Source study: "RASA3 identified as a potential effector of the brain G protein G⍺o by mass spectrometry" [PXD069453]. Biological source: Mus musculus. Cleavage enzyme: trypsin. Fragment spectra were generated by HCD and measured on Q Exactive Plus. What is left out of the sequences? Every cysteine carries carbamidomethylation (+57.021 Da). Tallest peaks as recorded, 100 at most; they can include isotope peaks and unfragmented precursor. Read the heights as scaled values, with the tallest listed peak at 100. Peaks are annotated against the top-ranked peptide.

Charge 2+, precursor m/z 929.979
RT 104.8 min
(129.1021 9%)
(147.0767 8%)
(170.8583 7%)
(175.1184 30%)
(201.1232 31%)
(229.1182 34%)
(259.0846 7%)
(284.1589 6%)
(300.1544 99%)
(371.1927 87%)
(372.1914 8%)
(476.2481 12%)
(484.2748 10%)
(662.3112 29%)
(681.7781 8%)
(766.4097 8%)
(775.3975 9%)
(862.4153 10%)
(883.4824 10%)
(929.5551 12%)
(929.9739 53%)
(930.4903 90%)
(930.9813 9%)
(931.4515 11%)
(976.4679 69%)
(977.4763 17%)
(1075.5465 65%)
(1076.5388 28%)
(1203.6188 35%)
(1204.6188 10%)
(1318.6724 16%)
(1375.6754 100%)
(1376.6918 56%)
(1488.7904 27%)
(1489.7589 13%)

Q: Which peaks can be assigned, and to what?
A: 1375.6754 y13, 300.1544 b3, 371.1927 b4, 976.4679 y9, 1075.5465 y10, 929.9739 precursor^2, 1203.6188 y11, 229.1182 b2, 201.1232 a2, 175.1184 y1, 662.3112 y6, 1488.7904 y14, 977.4763 y9+i, 1318.6724 y12, 476.2481 y4, 484.2748 b5, 883.4824 b9, 862.4153 y8, 1204.6188 y11+i, 775.3975 y7, 766.4097 b8-18

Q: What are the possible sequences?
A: {"DLAALGDKVNSLGETAQ[Deamidated]R": "probable, 95%"}

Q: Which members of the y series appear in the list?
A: y1, y4, y6, y7, y8, y9, y10, y11, y12, y13 and y14.